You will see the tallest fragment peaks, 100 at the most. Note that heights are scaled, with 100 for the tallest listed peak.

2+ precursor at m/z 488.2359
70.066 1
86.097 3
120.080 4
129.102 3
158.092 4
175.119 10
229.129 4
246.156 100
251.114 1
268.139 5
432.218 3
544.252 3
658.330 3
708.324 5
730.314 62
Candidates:
- [Gln->pyro-Glu]-QRFEADAR | almost certain, 99%
Elemental formula: C41H62N14O14
Monoisotopic mass: 974.4570 Da
Mass error: +0.3 ppm
Explained intensity: 95%
Backbone bonds with an ion: 4 of 7
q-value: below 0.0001
Source protein: Trigger factor (tig, Q88KJ1)
Protein positions: 56-63
Protein's organism: Pseudomonas putida
Precursor neutral mass: 974.457 Da
Annotation:
- imm F, 120.080
- y1-NH3, 158.092
- y1, 175.119
- y2-NH3, 229.129
- y2, 246.156
- b2-NH3, 251.114
- b2, 268.139
- y4, 432.218
- b4, 544.252
- y6, 708.324
- b6, 730.314

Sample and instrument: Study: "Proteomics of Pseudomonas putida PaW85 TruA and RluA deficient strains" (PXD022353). The material is from Pseudomonas putida KT2440. Sample details: strain: PaW85 (KT2440 isogenic); material: whole cells; genotype: wild type; medium: M9 glucose + casamino acids; time: mid-log phase. The sample was digested using trypsin. Acquired on LTQ Orbitrap XL.